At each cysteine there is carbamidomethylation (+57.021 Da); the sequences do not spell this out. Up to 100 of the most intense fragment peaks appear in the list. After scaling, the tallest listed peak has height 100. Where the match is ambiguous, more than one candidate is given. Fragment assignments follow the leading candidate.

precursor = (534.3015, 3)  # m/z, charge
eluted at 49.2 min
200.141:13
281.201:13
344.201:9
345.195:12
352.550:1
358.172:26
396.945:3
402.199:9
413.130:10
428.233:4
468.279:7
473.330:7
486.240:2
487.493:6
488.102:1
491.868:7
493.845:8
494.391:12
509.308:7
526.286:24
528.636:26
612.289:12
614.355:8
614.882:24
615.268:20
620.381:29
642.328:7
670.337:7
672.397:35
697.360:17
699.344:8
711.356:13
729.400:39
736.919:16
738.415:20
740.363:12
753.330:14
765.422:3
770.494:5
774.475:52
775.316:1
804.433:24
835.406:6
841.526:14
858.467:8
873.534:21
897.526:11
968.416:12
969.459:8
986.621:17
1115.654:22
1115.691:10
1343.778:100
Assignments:
- 614.88: y11^2
- 615.27: b6
- 672.40: y12^2
- 736.92: y13^2
- 765.42: y14^2
- 774.48: y7
- 873.53: y8
- 986.62: y9
- 1115.65: y10
- 1343.78: y12
Call: AGEDIEIVGLKDTIK
Estimated probability: 99%
Mods: none
Monoisotopic mass: 1599.8720 Da
Precursor mass error: +6.7 ppm
Explained intensity: 39%
Backbone bonds with an ion: 8 of 14
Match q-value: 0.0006
Taxon: Chlamydomonas reinhardtii
Order taken from the database: G9-K15

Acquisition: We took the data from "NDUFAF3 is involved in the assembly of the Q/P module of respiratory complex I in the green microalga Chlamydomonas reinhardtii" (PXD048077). Sample origin: Chlamydomonas reinhardtii. The study asks how mitochondrial complex I, including the ferredoxin bridge and carbonic anhydrase domain, is assembled in Chlamydomonas reinhardtii, focusing on the assembly factor NDUFAF3. Mitochondria from a strain with C-terminally 3xFLAG-tagged NDUFAF3 were used for anti-FLAG immunoprecipitations, compared with wild-type mitochondria. Protein G immunoprecipitations with or without TYKY antibodies were also run, and interacting proteins were identified by mass spectrometry. Sample conditions: material: purified mitochondria; extract: immunoprecipitation eluate. enzyme=trypsin. The measurements were made on Q Exactive.